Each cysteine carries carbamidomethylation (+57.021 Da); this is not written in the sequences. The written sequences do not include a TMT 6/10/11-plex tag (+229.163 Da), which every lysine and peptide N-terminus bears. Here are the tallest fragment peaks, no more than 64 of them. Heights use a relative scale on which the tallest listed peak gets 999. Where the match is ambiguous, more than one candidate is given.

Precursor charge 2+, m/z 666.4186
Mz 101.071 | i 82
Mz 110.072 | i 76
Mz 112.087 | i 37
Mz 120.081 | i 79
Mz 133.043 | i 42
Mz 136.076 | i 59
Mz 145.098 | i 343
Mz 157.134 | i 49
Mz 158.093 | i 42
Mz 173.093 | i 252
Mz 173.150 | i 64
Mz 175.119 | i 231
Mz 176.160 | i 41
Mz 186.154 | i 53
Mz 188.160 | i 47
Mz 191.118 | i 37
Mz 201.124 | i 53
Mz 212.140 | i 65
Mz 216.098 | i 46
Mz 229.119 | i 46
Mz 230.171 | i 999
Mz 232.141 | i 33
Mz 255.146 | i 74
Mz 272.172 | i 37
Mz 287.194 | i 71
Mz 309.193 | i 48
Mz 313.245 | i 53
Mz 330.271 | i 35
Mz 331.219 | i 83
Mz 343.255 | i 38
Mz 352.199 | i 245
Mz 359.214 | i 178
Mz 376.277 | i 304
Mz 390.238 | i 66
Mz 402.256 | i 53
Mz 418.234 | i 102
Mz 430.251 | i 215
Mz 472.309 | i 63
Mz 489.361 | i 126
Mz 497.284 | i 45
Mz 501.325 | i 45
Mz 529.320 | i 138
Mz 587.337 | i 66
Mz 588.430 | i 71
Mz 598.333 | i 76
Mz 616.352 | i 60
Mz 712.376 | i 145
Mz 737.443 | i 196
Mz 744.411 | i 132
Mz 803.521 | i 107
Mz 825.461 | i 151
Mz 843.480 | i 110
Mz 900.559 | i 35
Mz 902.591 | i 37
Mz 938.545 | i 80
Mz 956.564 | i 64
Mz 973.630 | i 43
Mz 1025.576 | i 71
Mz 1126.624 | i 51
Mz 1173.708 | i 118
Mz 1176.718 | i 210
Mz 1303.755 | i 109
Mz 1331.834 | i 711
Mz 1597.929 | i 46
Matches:
1. EAVSQVLK (0.99)
PTMs: only the fixed ones
Chemical formula: C54[13C]8H108N12[15N]2O17
Precursor error: +0.0 ppm
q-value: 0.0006
Taxon: Homo sapiens
Measured neutral mass: 1330.823 Da
Fragment assignments:
Mz 101.071 | i 82 | assignment imm Q
Mz 110.072 | i 76 | assignment n/a
Mz 112.087 | i 37 | assignment n/a
Mz 120.081 | i 79 | assignment n/a
Mz 133.043 | i 42 | assignment n/a
Mz 136.076 | i 59 | assignment n/a
Mz 145.098 | i 343 | assignment n/a
Mz 157.134 | i 49 | assignment n/a
Mz 158.093 | i 42 | assignment n/a
Mz 173.093 | i 252 | assignment n/a
Mz 173.150 | i 64 | assignment n/a
Mz 175.119 | i 231 | assignment n/a
Mz 176.160 | i 41 | assignment n/a
Mz 186.154 | i 53 | assignment n/a
Mz 188.160 | i 47 | assignment n/a
Mz 191.118 | i 37 | assignment n/a
Mz 201.124 | i 53 | assignment n/a
Mz 212.140 | i 65 | assignment n/a
Mz 216.098 | i 46 | assignment n/a
Mz 229.119 | i 46 | assignment n/a
Mz 230.171 | i 999 | assignment whole tag
Mz 232.141 | i 33 | assignment n/a
Mz 255.146 | i 74 | assignment n/a
Mz 272.172 | i 37 | assignment n/a
Mz 287.194 | i 71 | assignment n/a
Mz 309.193 | i 48 | assignment n/a
Mz 313.245 | i 53 | assignment n/a
Mz 330.271 | i 35 | assignment n/a
Mz 331.219 | i 83 | assignment a1
Mz 343.255 | i 38 | assignment n/a
Mz 352.199 | i 245 | assignment n/a
Mz 359.214 | i 178 | assignment b1
Mz 376.277 | i 304 | assignment y1
Mz 390.238 | i 66 | assignment n/a
Mz 402.256 | i 53 | assignment n/a
Mz 418.234 | i 102 | assignment n/a
Mz 430.251 | i 215 | assignment b2
Mz 472.309 | i 63 | assignment n/a
Mz 489.361 | i 126 | assignment y2
Mz 497.284 | i 45 | assignment n/a
Mz 501.325 | i 45 | assignment a3
Mz 529.320 | i 138 | assignment b3
Mz 587.337 | i 66 | assignment n/a
Mz 588.430 | i 71 | assignment y3
Mz 598.333 | i 76 | assignment n/a
Mz 616.352 | i 60 | assignment b4
Mz 712.376 | i 145 | assignment n/a
Mz 737.443 | i 196 | assignment n/a
Mz 744.411 | i 132 | assignment b5
Mz 803.521 | i 107 | assignment y5
Mz 825.461 | i 151 | assignment n/a
Mz 843.480 | i 110 | assignment b6
Mz 900.559 | i 35 | assignment n/a
Mz 902.591 | i 37 | assignment y6
Mz 938.545 | i 80 | assignment b7-H2O
Mz 956.564 | i 64 | assignment b7
Mz 973.630 | i 43 | assignment y7
Mz 1025.576 | i 71 | assignment n/a
Mz 1126.624 | i 51 | assignment n/a
Mz 1173.708 | i 118 | assignment n/a
Mz 1176.718 | i 210 | assignment n/a
Mz 1303.755 | i 109 | assignment n/a
Mz 1331.834 | i 711 | assignment prec
Mz 1597.929 | i 46 | assignment n/a

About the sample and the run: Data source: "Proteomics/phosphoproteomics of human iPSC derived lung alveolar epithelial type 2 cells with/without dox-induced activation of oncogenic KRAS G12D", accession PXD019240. The material is from Homo sapiens. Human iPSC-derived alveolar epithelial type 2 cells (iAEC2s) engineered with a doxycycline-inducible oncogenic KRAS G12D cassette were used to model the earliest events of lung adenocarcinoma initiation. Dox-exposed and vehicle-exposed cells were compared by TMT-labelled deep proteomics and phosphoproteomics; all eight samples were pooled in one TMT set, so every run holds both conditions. Sample details: strain: iPSC line with NKX2-1 GFP and SFTPC tdTomato reporters; material: iPSC-derived alveolar epithelial type 2 cells; genotype: doxycycline-inducible KRAS G12D in AAVS1; extract: whole proteome; tmt mix: doxycycline vs vehicle. Digestion protease: trypsin. MS/MS acquired on Q Exactive HF-X. Peaks come from MaxQuant's processed lists, in which most multiply charged fragments are given as 1+.